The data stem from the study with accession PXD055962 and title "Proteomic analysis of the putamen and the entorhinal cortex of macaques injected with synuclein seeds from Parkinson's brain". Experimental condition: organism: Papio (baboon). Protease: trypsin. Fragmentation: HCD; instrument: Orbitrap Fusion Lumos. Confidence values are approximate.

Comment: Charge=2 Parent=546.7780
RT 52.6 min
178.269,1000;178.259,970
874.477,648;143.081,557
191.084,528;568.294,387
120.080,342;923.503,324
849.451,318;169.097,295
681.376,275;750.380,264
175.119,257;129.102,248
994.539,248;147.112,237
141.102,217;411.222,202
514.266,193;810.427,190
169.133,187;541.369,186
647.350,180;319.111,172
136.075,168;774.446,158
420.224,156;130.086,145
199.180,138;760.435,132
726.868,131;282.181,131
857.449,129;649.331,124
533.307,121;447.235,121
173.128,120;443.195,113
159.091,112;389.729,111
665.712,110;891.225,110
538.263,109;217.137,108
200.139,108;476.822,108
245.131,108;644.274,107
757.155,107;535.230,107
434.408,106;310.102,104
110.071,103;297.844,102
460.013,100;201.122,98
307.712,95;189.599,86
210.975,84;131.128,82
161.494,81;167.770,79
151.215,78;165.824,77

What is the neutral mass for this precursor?
That works out to 1091.541 Da: (m/z − 1.00728) × 2.

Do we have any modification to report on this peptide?
No modifications to list.

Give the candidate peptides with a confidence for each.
{"SMNINLWSK": "very strong"}

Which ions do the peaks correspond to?
y(7) at 874.477 | a(2) at 191.084 | y(1)-H2O at 129.102 | y(1) at 147.112 | y(5) at 647.350 | y(3) at 420.224 | y(1)-NH3 at 130.086 | y(6) at 760.435 | y(7)-NH3 at 857.449 | y(4) at 533.307 | immonium W at 159.091 | precursor-NH3^2 at 538.263